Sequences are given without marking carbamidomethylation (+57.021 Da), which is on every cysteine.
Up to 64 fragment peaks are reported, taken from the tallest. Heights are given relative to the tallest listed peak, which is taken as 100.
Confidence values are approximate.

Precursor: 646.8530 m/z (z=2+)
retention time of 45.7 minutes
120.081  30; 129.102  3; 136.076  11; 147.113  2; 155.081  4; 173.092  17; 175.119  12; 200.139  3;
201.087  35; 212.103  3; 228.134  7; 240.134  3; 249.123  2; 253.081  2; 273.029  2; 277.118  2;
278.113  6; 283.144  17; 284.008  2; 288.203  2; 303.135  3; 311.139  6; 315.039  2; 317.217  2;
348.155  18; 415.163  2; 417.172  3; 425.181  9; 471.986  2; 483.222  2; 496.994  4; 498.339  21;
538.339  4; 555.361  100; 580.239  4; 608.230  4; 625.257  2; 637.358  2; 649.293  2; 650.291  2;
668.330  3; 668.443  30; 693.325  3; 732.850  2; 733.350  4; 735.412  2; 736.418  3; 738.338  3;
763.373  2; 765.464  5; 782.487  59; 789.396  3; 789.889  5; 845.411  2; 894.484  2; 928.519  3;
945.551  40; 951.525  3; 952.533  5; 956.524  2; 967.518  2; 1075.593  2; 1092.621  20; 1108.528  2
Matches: {"AEFYNIGPLIR": "99%"}
Error: -0.8 ppm; Matched intensity: 84%; Cleavages seen: 8 of 10; Source protein: BTB/POZ domain-containing protein KCTD17 (KCTD17, Q8N5Z5); Location: 105-115; Order not fixed by the main ion series: A1-E2, P8-L9
Peak annotations: 175.119 y1, 288.203 y2, 498.339 y4, 555.361 y5, 668.443 y6, 782.487 y7, 945.551 y8, 1092.621 y9, 201.087 b2, 348.155 b3, 625.257 b5, 738.338 b6, 538.339 y5-NH3, 765.464 y7-NH3, 928.519 y8-NH3, 1075.593 y9-NH3, 608.230 b5-NH3, 173.092 a2, 155.081 int(GP), 200.139 int(NI-CO), 228.134 int(NI), 249.123 int(EF-CO), 277.118 int(EF), 278.113 int(YN), 283.144 int(FY-CO), 311.139 int(FY), 425.181 int(FYN), 120.081 F immonium, 136.076 Y immonium

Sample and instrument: Species: Homo sapiens. Acquired with HCD fragmentation.